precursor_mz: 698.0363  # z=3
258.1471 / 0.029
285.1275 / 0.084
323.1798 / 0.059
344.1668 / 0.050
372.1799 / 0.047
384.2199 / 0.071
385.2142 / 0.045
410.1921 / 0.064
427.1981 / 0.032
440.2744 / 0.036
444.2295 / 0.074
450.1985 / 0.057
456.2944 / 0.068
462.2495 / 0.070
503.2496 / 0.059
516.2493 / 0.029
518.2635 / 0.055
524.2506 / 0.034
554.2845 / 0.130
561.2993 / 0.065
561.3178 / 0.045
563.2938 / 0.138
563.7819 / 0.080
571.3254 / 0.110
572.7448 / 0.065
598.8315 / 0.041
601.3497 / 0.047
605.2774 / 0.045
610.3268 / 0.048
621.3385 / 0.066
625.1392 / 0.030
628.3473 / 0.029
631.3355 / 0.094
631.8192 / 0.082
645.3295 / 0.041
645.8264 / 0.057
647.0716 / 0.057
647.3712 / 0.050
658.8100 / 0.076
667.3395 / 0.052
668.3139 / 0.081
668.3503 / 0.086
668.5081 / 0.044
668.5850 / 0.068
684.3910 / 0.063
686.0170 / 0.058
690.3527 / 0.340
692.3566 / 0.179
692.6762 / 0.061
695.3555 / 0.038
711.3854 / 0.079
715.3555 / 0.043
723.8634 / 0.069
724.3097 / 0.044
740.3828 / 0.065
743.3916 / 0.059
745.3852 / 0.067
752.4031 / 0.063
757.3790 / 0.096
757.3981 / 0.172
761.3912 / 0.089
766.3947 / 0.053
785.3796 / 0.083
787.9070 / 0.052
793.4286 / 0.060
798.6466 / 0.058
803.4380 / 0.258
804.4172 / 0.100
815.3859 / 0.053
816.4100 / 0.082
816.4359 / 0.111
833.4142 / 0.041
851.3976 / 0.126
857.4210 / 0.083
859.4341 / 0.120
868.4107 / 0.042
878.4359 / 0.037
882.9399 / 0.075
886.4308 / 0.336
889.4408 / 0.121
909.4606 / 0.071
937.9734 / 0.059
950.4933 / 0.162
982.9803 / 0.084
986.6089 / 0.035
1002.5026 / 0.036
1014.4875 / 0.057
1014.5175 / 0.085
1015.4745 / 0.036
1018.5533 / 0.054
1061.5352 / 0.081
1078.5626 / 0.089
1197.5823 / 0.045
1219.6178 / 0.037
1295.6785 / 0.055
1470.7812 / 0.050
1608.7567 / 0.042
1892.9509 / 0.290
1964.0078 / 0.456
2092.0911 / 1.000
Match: KAGGAVSGEEKQFLEVWEK
P(correct): 99%
Alternatives: none
Share of listed intensity explained: 50%; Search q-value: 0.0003; Measured neutral mass: 2091.087 Da; Stretches of unproven order: G3-A5, V6-S7, V16-K19
Assignments:
2092.0911  precursor
1964.0078  y18
690.3527  y5
886.4308  b10
1892.9509  y17
803.4380  y6
692.3566  precursor-NH3+++
950.4933  y7
554.2845  b7-NH3
571.3254  b7
757.3790  b9
761.3912  y12++
1078.5626  y8
668.3503  y10++
1014.5175  b11
1061.5352  y8-NH3
444.2295  y3-H2O
909.4606  y16-H2O++
723.8634  y11-H2O++
561.2993  y4
937.9734  y17-H2O++
645.8264  b13++ isotope
518.2635  QFLE internal
766.3947  b15++
610.3268  b8-H2O
385.2142  b5
868.4107  b10-H2O
645.3295  b13++
628.3473  b8
258.1471  y2-H2O

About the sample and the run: Proteolysis: trypsin.